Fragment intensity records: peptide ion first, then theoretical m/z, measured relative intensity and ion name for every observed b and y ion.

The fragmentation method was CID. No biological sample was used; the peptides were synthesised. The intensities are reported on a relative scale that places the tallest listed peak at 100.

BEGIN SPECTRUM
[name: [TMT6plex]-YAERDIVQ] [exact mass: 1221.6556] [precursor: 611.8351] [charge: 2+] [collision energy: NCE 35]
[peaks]
246.145 4 (y2)
315.682 1 (y5²⁺)
359.229 2 (y3)
375.211 7 (b4²⁺)
393.234 8 (b1)
415.722 3 (y7²⁺)
432.724 100 (b5²⁺)
464.271 8 (b2)
474.256 3 (y4)
489.266 35 (b6²⁺)
538.801 70 (b7²⁺)
593.313 17 (b3)
630.357 16 (y5)
749.414 1 (b4)
759.400 5 (y6)
830.437 17 (y7)
864.441 4 (b5)
977.525 6 (b6)
1076.594 12 (b7)
END SPECTRUM

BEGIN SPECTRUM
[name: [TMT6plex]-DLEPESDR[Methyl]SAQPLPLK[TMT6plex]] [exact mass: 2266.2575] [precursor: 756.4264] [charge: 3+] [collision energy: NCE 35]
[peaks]
345.197 15 (b1)
376.276 15 (y1)
458.281 9 (b2)
489.360 3 (y2)
586.413 59 (y3)
587.324 71 (b3)
593.301 5 (b8²⁺)
626.901 69 (y9²⁺)
636.817 5 (b9²⁺)
672.336 7 (b10²⁺)
684.377 3 (b4)
699.497 5 (y4)
727.930 41 (y11²⁺)
736.365 21 (b11²⁺)
784.891 9 (b12²⁺)
792.451 1 (y12²⁺)
796.549 35 (y5)
813.419 17 (b5)
841.433 100 (b13²⁺)
889.960 3 (b14²⁺)
900.451 3 (b6)
905.499 12 (y14²⁺)
946.502 12 (b15²⁺)
962.041 32 (y15²⁺)
995.645 4 (y7)
1015.478 33 (b7)
1082.677 4 (y8)
1471.723 2 (b11)
1681.859 2 (b13)
END SPECTRUM

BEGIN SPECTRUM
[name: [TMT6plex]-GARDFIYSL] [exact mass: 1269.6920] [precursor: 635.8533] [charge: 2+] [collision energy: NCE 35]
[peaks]
219.134 8 (y2)
287.192 2 (b1)
315.182 52 (b4²⁺)
358.229 4 (b2)
382.197 6 (y3)
388.716 15 (b5²⁺)
445.258 18 (b6²⁺)
457.243 16 (y7²⁺)
492.761 2 (y8²⁺)
514.330 29 (b3)
526.790 51 (b7²⁺)
570.306 100 (b8²⁺)
629.357 20 (b4)
642.350 2 (y5)
776.425 5 (b5)
889.509 21 (b6)
913.478 1 (y7)
984.515 2 (y8)
1052.573 17 (b7)
1139.605 2 (b8)
END SPECTRUM

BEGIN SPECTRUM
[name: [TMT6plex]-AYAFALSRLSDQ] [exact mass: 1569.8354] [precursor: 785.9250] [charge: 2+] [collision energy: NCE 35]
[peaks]
301.207 2 (b1)
464.271 3 (b2)
535.308 3 (b3)
555.319 3 (b8²⁺)
611.861 1 (b9²⁺)
618.321 1 (y5)
655.377 4 (b10²⁺)
682.376 3 (b4)
705.353 2 (y6)
712.890 100 (b11²⁺)
753.413 7 (b5)
818.437 1 (y7)
866.497 4 (b6)
889.474 2 (y8)
1036.542 4 (y9)
1107.579 4 (y10)
1270.643 4 (y11)
END SPECTRUM

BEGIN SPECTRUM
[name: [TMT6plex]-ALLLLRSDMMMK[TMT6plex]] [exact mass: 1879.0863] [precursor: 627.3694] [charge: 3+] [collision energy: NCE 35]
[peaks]
301.207 7 (b1)
376.276 15 (y1)
414.291 6 (b2)
455.326 14 (b6²⁺)
507.316 30 (y2)
527.375 12 (b3)
556.355 100 (b8²⁺)
564.282 2 (y7²⁺)
638.357 12 (y3)
640.460 18 (b4)
677.366 5 (y9²⁺)
687.396 7 (b10²⁺)
733.908 9 (y10²⁺)
752.916 5 (b11²⁺)
753.544 13 (b5)
769.397 56 (y4)
790.450 18 (y11²⁺)
884.424 4 (y5)
971.456 9 (y6)
1111.704 2 (b8)
END SPECTRUM

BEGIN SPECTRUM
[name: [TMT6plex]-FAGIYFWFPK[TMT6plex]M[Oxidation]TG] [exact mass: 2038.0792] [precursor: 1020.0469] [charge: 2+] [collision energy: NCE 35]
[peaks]
377.239 20 (b1)
448.276 20 (b2)
505.297 51 (b3)
618.381 80 (b4)
681.380 7 (y4)
711.360 4 (y9²⁺)
767.902 22 (y10²⁺)
778.433 87 (y5)
781.445 73 (b5)
796.413 4 (y11²⁺)
831.931 33 (y12²⁺)
858.489 42 (b10²⁺)
925.501 58 (y6)
928.513 100 (b6)
932.007 47 (b11²⁺)
982.531 56 (b12²⁺)
1111.581 36 (y7)
1114.592 62 (b7)
1258.649 27 (y8)
1261.661 91 (b8)
1358.714 24 (b9)
1421.713 47 (y9)
1591.818 16 (y11)
1662.855 9 (y12)
END SPECTRUM

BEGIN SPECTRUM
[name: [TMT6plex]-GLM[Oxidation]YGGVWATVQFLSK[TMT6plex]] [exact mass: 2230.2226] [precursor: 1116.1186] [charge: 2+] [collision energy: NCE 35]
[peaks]
376.276 31 (y1)
400.276 16 (b2)
463.308 37 (y2)
547.311 11 (b3)
576.392 26 (y3)
654.879 8 (y9²⁺)
704.414 4 (y10²⁺)
710.374 11 (b4)
723.460 37 (y4)
732.924 7 (y11²⁺)
761.435 8 (y12²⁺)
767.396 8 (b5)
824.417 17 (b6)
842.967 5 (y13²⁺)
851.519 42 (y5)
916.484 5 (y14²⁺)
923.486 54 (b7)
950.587 35 (y6)
973.026 12 (y15²⁺)
1051.635 100 (y7)
1122.672 28 (y8)
1180.602 28 (b9)
1281.650 15 (b10)
1308.751 90 (y9)
1380.718 16 (b11)
1407.820 9 (y10)
1464.841 16 (y11)
1508.777 10 (b12)
1521.863 35 (y12)
1655.845 14 (b13)
1684.926 24 (y13)
1768.929 22 (b14)
1831.961 7 (y14)
1855.961 18 (b15)
END SPECTRUM